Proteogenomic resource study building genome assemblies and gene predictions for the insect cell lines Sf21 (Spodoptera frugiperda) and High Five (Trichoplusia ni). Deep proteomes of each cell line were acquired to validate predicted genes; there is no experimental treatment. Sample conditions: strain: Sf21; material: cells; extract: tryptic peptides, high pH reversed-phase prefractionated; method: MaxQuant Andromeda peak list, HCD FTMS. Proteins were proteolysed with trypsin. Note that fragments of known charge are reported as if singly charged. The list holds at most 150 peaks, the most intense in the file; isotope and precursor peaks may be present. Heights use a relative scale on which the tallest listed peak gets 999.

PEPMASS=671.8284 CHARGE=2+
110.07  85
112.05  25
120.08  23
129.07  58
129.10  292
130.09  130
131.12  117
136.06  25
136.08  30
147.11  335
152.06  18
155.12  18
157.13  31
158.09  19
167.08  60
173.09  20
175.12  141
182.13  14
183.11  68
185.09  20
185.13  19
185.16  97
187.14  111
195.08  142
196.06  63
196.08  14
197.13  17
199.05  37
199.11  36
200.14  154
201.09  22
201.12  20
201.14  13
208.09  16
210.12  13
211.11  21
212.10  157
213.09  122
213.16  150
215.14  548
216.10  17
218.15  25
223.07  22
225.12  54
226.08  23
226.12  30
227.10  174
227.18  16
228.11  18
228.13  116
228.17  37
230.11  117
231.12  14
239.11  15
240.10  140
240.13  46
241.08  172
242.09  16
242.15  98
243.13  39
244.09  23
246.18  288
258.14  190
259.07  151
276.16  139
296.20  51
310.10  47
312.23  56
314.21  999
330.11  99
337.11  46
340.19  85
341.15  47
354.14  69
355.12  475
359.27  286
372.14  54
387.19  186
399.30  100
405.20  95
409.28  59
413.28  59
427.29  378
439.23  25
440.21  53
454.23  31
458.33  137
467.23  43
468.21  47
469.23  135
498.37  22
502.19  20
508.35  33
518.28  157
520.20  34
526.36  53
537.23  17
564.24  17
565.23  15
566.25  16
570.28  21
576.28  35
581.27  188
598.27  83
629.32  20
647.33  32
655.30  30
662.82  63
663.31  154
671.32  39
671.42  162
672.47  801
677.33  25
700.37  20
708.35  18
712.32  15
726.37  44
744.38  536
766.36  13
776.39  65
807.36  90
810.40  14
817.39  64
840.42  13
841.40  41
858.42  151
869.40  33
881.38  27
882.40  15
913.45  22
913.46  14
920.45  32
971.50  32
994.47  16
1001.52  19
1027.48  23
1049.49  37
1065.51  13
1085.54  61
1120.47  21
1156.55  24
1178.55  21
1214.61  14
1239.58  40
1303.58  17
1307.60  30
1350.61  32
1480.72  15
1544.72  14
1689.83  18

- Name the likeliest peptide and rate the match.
  QENLNPEIEEK
Reliability: 99%
Alternative assignments: n/a

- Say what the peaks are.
  y1-H2O (129.10); y1-NH3 (130.09); y1 (147.11); a2 (230.11); a2 iso1 (231.12); b2-H2O (240.10); b2-NH3 (241.08); b2-NH3 iso1 (242.09); y2-H2O (258.14); y2 (276.16); int PEI (340.19); int NPE (341.15); b3-H2O (354.14); b3-NH3 (355.12); b3 (372.14); y3-H2O (387.19); y3 (405.20); int NLNP (439.23); int LNPE (454.23); b4-H2O (467.23); b4-NH3 (468.21); int PEIE (469.23); y4 (518.28); b5-H2O (581.27); int PEIEE (598.27); y5-H2O (629.32); y5 (647.33); precursor-H2O²⁺ (662.82); precursor-NH3²⁺ (663.31); y6-H2O (726.37); y6 (744.38); b7-H2O (807.36); y7-H2O (840.42); y7-NH3 (841.40); y7 (858.42); b8-H2O (920.45); y8 (971.50); b9-H2O (1049.49); y9 (1085.54)

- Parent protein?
  Nucleosome-remodeling factor subunit NURF301 isoform X1 (LOC118267336, A0A9R0D1U6, Spodoptera frugiperda), residues 2087 to 2097; the same sequence is also encoded elsewhere (other genes: 2).